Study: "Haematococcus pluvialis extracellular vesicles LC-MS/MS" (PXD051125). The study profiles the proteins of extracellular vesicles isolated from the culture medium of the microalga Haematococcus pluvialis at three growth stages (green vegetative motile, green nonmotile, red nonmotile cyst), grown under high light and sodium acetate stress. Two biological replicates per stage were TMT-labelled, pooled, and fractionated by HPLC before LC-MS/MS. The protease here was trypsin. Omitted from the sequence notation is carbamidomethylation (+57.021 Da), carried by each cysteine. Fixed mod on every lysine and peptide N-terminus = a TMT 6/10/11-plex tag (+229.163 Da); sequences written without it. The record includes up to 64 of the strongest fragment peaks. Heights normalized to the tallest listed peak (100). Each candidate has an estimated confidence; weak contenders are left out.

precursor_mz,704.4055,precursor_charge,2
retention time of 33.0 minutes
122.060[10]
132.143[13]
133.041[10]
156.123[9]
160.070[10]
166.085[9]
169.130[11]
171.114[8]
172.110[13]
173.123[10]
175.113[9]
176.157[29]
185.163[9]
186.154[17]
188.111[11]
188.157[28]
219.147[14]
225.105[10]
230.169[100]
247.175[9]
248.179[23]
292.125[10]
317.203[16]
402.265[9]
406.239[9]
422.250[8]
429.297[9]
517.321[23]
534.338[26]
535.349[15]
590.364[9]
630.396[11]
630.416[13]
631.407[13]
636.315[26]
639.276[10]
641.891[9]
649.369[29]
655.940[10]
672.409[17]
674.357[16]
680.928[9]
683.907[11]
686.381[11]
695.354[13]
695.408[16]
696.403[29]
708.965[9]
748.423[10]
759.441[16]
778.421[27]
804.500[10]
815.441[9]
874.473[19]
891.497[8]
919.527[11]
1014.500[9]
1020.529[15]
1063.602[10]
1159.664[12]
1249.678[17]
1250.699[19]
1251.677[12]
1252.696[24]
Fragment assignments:
* 534.338 = y3 +ASK
* 649.369 = y4 +D
* 778.421 = y5 +E
* 891.497 = y6 +L
* 317.203 = b1 +S
* 517.321 = b3 +SL
* 630.396 = b4 +L
* 759.441 = b5 +E
* 874.473 = b6 +D
* 695.408 = parent-H2O²⁺
* 230.169 = tag ion
Peptide matches:
1. SSLLEDASK - 99%
Elemental formula: C55[13C]8H108N12[15N]2O21
Monoisotopic mass: 1406.8023 Da
From protein: BTB domain-containing protein (HaLaN_18070, A0A699ZFB3)
Order not shown by the fragments: S2-L3, A7-K9